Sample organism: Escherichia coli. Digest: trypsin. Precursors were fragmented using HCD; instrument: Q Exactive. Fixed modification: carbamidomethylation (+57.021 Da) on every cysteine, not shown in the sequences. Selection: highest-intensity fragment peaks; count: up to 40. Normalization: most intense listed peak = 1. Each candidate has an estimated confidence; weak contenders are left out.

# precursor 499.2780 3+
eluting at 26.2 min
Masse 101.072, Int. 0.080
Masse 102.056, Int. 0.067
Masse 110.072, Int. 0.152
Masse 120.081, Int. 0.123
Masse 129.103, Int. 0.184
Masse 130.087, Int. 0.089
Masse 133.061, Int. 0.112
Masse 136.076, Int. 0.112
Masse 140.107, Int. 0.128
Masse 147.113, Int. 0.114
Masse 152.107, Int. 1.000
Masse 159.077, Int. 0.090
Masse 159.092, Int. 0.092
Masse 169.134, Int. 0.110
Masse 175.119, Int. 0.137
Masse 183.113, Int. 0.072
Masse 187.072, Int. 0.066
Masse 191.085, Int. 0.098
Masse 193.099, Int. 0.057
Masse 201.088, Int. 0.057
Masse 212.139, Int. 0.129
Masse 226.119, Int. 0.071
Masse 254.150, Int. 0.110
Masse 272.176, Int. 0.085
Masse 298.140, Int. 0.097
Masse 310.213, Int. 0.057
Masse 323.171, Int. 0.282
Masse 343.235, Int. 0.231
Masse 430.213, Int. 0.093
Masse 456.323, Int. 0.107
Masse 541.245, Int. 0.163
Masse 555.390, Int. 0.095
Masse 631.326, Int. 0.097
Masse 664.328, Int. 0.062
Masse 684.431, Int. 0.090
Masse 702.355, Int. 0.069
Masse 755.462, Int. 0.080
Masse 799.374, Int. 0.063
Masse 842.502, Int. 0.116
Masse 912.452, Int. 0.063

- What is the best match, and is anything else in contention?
  M(+15.99)APPQISAEVLK(+68.03)K
Probability correct: 98%

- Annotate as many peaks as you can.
  y1+	147.11
y2+	343.24
y3+	456.32
y4+	555.39
y5+	684.43
y6+	755.46
y7+	842.50
b5+	541.25
y1-H2O+	129.10
y1-NH3+	130.09
a2+	191.09
int(PPQ)	323.17
Imm-Q	101.07
Imm-E	102.06

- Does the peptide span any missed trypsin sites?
  No site was missed.

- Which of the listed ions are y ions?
  y1, y2, y3, y4, y5, y6 and y7.

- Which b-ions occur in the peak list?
  b5.

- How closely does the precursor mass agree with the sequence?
  Calc. m/z 499.2778, error +0.4 ppm.